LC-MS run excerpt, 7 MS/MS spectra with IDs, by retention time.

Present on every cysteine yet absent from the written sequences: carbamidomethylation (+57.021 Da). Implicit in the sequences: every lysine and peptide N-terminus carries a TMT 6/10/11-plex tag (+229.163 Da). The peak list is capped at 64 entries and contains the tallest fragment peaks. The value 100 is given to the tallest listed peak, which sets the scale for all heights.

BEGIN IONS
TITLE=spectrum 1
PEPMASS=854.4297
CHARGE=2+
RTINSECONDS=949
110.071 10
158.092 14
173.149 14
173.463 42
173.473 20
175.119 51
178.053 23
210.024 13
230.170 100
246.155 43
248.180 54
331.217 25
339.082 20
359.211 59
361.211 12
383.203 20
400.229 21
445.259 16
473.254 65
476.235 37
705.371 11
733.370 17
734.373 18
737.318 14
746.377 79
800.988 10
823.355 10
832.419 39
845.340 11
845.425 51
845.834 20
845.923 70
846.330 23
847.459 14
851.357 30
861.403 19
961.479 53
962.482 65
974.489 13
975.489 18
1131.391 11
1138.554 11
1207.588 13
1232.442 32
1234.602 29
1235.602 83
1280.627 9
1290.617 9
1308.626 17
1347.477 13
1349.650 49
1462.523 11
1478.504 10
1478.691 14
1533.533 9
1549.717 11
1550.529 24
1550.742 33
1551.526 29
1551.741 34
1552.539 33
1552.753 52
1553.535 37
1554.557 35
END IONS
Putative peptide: ENPYLDTSGTPAGR via the M+1 peak
Est. probability: 99%
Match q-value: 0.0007; Organism: Chaetomium thermophilum
Labelled peaks: 158.09 = y1-NH3 | 175.12 = y1 | 230.17 = tag ion | 331.22 = a1 | 359.21 = b1 | 383.20 = y4-NH3 | 400.23 = y4 | 445.26 = a2 | 473.25 = b2 | 705.37 = a4 | 733.37 = b4 | 734.37 = b4 iso1 | 746.38 = y8 | 861.40 = y9 | 961.48 = b6 | 962.48 = b6 iso1 | 974.49 = y10 | 975.49 = y10 iso1 | 1234.60 = y12 | 1235.60 = y12 iso1

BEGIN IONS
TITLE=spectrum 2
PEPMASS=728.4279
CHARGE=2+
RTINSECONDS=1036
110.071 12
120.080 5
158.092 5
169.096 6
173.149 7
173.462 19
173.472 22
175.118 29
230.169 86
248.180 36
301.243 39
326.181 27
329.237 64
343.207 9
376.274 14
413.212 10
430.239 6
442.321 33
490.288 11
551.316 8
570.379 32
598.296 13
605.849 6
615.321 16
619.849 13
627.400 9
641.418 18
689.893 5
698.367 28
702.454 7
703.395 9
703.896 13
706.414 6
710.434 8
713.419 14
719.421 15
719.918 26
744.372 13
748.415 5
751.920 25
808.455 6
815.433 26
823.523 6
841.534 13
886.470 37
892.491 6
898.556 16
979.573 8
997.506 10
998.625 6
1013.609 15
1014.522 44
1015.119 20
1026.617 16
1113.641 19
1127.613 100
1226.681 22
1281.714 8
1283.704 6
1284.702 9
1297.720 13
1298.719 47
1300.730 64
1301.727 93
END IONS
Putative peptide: VLQASIGQSPAR
Est. probability: 99%
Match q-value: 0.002; Organism: Chaetomium thermophilum; Peptide ends: one end was not made by the enzyme
Labelled peaks: 158.09 = y1-NH3 | 169.10 = int. PA | 175.12 = y1 | 230.17 = tag ion | 301.24 = a1 | 326.18 = y3-NH3 | 329.24 = b1 | 343.21 = y3 | 413.21 = y4-NH3 | 430.24 = y4 | 442.32 = b2 | 570.38 = b3 | 598.30 = y6-NH3 | 615.32 = y6 | 641.42 = b4 | 710.43 = b5-H2O | 719.42 = precursor-H2O(2+) | 719.92 = precursor-NH3(2+) | 815.43 = y8 | 823.52 = b6-H2O | 841.53 = b6 | 886.47 = y9 | 898.56 = b7 | 997.51 = y10-NH3 | 1014.52 = y10 | 1026.62 = b8 | 1113.64 = b9 | 1127.61 = y11

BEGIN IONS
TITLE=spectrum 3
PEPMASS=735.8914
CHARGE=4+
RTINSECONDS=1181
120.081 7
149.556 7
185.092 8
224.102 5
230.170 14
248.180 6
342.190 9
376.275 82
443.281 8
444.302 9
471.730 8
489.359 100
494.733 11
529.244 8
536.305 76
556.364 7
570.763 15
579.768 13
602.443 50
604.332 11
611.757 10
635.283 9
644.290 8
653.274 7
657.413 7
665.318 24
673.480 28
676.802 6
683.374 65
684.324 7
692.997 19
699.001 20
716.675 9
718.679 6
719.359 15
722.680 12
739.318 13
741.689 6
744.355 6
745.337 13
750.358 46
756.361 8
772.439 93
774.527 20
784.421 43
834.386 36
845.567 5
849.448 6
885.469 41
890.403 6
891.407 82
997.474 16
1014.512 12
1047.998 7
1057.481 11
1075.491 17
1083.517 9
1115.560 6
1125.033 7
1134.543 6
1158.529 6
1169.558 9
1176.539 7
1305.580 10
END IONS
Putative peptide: VNLTDPSGAEHREENDTATAILK via the M+1 peak
Est. probability: 99%
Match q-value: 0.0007; Organism: Chaetomium thermophilum
Labelled peaks: 185.09 = int. PS | 230.17 = tag ion | 376.28 = y1 | 443.28 = b2 | 489.36 = y2 | 556.36 = b3 | 602.44 = y3 | 657.41 = b4 | 665.32 = b16(3+) | 673.48 = y4 | 699.00 = b17(3+) | 722.68 = b18(3+) | 756.36 = b19(3+) | 772.44 = b5 | 774.53 = y5 | 845.57 = y6 | 997.47 = b16(2+) | 1048.00 = b17(2+) | 1083.52 = b18(2+) | 1125.03 = b19-H2O(2+) | 1169.56 = b20(2+)

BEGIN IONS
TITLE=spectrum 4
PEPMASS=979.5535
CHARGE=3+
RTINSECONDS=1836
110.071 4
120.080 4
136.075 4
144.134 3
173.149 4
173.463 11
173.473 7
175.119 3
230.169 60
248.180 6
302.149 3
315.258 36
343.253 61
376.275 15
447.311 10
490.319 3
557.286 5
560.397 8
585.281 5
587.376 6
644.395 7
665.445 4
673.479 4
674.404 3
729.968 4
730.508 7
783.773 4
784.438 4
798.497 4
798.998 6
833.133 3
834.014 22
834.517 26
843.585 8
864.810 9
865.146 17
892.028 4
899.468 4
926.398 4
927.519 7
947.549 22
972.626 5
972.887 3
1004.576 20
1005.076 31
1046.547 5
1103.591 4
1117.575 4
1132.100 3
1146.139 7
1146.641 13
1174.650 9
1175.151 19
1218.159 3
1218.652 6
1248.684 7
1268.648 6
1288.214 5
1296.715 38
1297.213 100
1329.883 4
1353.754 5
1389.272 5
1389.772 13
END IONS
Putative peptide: IPFGPWPEDAHEKELGLLAK via the M+2 peak
Est. probability: 90%
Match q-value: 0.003; Organism: Chaetomium thermophilum
Labelled peaks: 110.07 = immonium H | 120.08 = immonium F | 230.17 = tag ion | 302.15 = int. PFG | 315.26 = a1 | 343.25 = b1 | 376.28 = y1 | 447.31 = y2 | 560.40 = y3 | 585.28 = int. PFGPW | 587.38 = b3 | 644.40 = b4 | 665.45 = y8(2+) | 673.48 = y4 | 729.97 = y9(2+) | 798.50 = y10(2+) | 799.00 = y10(2+) iso1 | 834.01 = y11(2+) | 834.52 = y11(2+) iso1 | 843.59 = y6 | 864.81 = y19(3+) | 865.15 = y19(3+) iso1 | 927.52 = b6 | 972.63 = y7 | 972.89 = precursor-H2O(3+) | 1004.58 = y14(2+) | 1005.08 = y14(2+) iso1 | 1046.55 = b14(2+) | 1146.14 = y16(2+) | 1146.64 = y16(2+) iso1 | 1174.65 = y17(2+) | 1175.15 = y17(2+) iso1 | 1268.65 = b9 | 1296.72 = y19(2+) | 1297.21 = y19(2+) iso1 | 1329.88 = y8

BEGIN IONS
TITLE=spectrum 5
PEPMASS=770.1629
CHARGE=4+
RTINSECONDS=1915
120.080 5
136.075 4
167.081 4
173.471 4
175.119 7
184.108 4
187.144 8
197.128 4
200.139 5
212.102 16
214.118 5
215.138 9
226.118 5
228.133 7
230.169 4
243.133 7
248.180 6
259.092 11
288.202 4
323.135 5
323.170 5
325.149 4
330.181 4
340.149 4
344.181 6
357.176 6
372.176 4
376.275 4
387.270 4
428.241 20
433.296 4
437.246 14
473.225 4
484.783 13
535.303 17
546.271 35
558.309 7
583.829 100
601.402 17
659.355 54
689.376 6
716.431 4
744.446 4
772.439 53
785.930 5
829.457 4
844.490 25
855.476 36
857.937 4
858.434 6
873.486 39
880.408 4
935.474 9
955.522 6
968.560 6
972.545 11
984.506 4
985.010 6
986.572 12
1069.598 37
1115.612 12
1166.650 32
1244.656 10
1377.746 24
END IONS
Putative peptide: SNDLITIEEVNLEPNPPQAGDTLVIR via the M+1 peak
Est. probability: 98%
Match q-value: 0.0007; Organism: Chaetomium thermophilum
Labelled peaks: 175.12 = y1 | 184.11 = int. PN-CO | 187.14 = int. IT-CO | 197.13 = int. IT-H2O | 200.14 = int. NL-CO | 212.10 = int. PN | 214.12 = int. VN | 215.14 = int. IT | 226.12 = int. PQ | 228.13 = int. NL | 230.17 = tag ion | 243.13 = int. IE | 259.09 = int. EE | 288.20 = y2 | 323.17 = int. PPQ | 344.18 = int. TIE | 357.18 = int. NLE | 372.18 = int. IEE | 387.27 = y3 | 473.23 = int. TIEE | 535.30 = y10(2+) | 546.27 = b3 | 583.83 = y11(2+) | 601.40 = y5 | 659.36 = b4 | 689.38 = y13(2+) | 716.43 = y6 | 744.45 = a5 | 772.44 = b5 | 844.49 = y8 | 855.48 = b6-H2O | 873.49 = b6 | 955.52 = y9-NH3 | 968.56 = b7-H2O | 972.55 = y9 | 986.57 = b7 | 1069.60 = y10 | 1115.61 = b8 | 1166.65 = y11 | 1244.66 = b9 | 1377.75 = y13

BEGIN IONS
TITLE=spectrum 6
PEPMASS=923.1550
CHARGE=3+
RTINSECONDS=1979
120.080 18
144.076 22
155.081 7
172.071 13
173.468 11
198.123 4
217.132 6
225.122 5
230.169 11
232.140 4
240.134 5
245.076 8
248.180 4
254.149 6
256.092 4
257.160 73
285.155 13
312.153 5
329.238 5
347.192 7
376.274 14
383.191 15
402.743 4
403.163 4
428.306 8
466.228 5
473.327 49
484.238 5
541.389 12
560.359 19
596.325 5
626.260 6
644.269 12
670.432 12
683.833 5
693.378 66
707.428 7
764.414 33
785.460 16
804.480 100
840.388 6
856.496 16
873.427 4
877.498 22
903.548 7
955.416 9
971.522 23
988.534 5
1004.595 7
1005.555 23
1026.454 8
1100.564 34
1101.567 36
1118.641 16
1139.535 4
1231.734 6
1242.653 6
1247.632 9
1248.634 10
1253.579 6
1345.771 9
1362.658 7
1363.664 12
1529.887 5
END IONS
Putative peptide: VVIEDADEFDGTELTVPFSPK via the M+1 peak
Est. probability: 99%
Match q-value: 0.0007; Organism: Chaetomium thermophilum
Labelled peaks: 120.08 = immonium F | 230.17 = tag ion | 245.08 = int. ED | 329.24 = b1 | 376.27 = y1 | 402.74 = y5(2+) | 428.31 = b2 | 473.33 = y2 | 541.39 = b3 | 560.36 = y3 | 670.43 = b4 | 707.43 = y4 | 785.46 = b5 | 804.48 = y5 | 856.50 = b6 | 903.55 = y6 | 971.52 = b7 | 1004.60 = y7 | 1100.56 = b8 | 1101.57 = b8 iso1 | 1247.63 = b9 | 1248.63 = b9 iso1 | 1362.66 = b10 | 1363.66 = b10 iso1

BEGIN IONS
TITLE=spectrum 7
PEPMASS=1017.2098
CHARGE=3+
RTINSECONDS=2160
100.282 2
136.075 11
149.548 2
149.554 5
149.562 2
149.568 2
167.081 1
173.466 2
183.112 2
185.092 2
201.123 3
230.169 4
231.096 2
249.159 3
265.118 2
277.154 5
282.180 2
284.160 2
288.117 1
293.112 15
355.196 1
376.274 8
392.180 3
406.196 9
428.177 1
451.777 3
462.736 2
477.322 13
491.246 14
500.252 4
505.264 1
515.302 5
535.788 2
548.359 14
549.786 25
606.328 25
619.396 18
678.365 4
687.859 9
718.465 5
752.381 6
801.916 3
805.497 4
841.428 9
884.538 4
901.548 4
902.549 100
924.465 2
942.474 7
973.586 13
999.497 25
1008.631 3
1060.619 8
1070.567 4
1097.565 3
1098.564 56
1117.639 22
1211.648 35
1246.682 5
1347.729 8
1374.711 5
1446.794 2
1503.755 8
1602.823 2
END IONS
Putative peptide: GLDYYTGVIYEVVTEGSAPSVAATK via the M+1 peak
Est. probability: 99%
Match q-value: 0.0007; Organism: Chaetomium thermophilum
Labelled peaks: 136.08 = immonium Y | 167.08 = int. PS-H2O | 183.11 = int. VT-H2O | 185.09 = int. PS | 201.12 = int. VT | 230.17 = tag ion | 231.10 = int. TE | 249.16 = int. IY-CO | 265.12 = int. YT | 277.15 = int. IY | 284.16 = int. PSV | 288.12 = int. TEG | 293.11 = int. YE | 355.20 = int. APSV | 376.27 = y1 | 392.18 = int. LDY | 406.20 = int. IYE | 451.78 = y7(2+) | 477.32 = y2 | 491.25 = int. YEVV | 505.26 = int. VIYE | 515.30 = b3 | 548.36 = y3 | 619.40 = y4 | 678.37 = b4 | 718.47 = y5 | 805.50 = y6 | 841.43 = b5 | 884.54 = y7-H2O | 902.55 = y7 | 924.47 = b6-H2O | 942.47 = b6 | 973.59 = y8 | 999.50 = b7 | 1060.62 = y9 | 1070.57 = a8 | 1098.56 = b8 | 1117.64 = y10 | 1211.65 = b9 | 1246.68 = y11 | 1347.73 = y12 | 1374.71 = b10 | 1446.79 = y13 | 1503.76 = b11 | 1602.82 = b12

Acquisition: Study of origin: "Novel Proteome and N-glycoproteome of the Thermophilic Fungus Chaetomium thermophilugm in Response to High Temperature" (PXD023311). This sample is of Thermochaetoides thermophila origin. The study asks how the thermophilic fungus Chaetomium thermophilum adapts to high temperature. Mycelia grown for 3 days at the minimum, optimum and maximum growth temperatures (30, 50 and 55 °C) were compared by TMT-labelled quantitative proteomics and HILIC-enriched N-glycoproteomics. Mycelium ground in liquid nitrogen, phenol extraction, trypsin digestion, TMT-10plex labelling, high-pH reversed-phase fractionation; HILIC glycopeptide enrichment with PNGase F deglycosylation; nanoLC-MS/MS data-dependent acquisition on Orbitrap. Sample conditions: strain: CGMCC 3.17990; material: mycelium; medium: CCM medium; time: 3 days growth; temperature: 30, 50 and 55 °C mixed in one TMT set; fraction: 10. The protease used was trypsin. Instrument = Q Exactive Plus; fragmentation = HCD.